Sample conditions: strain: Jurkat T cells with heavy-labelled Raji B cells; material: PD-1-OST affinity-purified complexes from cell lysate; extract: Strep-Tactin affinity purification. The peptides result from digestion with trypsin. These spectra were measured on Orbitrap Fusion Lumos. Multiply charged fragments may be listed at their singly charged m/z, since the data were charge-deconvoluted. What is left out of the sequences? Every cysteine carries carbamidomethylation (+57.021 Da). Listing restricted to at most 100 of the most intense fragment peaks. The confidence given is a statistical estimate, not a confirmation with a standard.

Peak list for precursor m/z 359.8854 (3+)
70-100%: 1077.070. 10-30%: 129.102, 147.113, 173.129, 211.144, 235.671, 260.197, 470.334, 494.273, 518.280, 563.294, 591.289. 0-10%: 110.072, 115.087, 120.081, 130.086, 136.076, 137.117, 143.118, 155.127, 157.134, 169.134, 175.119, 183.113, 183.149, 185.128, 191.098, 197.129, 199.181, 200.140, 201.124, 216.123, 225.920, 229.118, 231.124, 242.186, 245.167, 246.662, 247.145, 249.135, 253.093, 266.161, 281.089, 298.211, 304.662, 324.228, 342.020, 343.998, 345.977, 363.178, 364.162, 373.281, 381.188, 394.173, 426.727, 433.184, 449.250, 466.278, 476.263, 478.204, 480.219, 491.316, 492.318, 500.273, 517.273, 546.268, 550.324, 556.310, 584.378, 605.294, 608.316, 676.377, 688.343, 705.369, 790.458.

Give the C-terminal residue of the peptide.
It is lysine (K).

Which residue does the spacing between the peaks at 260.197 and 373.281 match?
The difference is 113.084, which corresponds to leucine or isoleucine (L/I), residue mass 113.084.

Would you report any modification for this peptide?
No, none to report.

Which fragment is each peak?
147.113 (y1 +K) | 260.197 (y2 +I) | 373.281 (y3 +L) | 470.334 (y4 +P) | 235.671 (y4²⁺) | 584.378 (y5 +N) | 266.161 (b2 +KH) | 381.188 (b3 +D) | 191.098 (b3²⁺) | 494.273 (b4 +L) | 608.316 (b5 +N) | 304.662 (b5²⁺) | 705.369 (b6 +P) | 129.102 (y1-H2O) | 130.086 (y1-NH3) | 242.186 (y2-H2O) | 249.135 (b2-NH3) | 363.178 (b3-H2O) | 364.162 (b3-NH3) | 476.263 (b4-H2O) | 591.289 (b5-NH3) | 688.343 (b6-NH3) | 466.278 (a4) | 324.228 (int(PLI)) | 480.219 (int(HDLN)) | 110.072 (immonium H)

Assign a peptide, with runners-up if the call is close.
KHDLNPLIK
Reliability: 99%
Runners-up: none

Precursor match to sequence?
The error is +0.1 ppm relative to the theoretical m/z of 359.8854.